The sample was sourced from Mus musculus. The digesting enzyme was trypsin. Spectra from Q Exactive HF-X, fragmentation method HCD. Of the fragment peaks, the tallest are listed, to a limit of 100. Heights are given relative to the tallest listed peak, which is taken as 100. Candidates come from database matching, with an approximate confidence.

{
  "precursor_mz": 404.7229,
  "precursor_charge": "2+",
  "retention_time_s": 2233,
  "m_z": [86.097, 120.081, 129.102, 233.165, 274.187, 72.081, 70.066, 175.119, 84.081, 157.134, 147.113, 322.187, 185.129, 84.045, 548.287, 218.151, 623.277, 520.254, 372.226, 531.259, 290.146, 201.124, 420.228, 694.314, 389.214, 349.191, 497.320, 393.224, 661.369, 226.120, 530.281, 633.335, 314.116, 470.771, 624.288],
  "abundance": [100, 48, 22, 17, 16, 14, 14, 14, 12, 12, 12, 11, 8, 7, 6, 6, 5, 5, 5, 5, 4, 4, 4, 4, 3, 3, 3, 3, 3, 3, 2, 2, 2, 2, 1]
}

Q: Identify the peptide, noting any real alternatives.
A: FLQAMAK
Confidence: very strong

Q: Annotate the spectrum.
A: [(147.113, "y1"), (218.151, "y2"), (349.191, "y3"), (420.228, "y4"), (548.287, "y5"), (661.369, "y6"), (389.214, "b3"), (129.102, "y1-H2O"), (201.124, "y2-NH3"), (531.259, "y5-NH3"), (233.165, "a2"), (84.045, "Q-NH3 immonium"), (84.081, "K-NH3 immonium"), (86.097, "L/I immonium"), (120.081, "F immonium")]

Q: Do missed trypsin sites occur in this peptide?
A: It has none.

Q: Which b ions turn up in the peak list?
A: b3.

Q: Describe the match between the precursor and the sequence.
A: Error -0.1 ppm vs. calculated m/z 404.7229.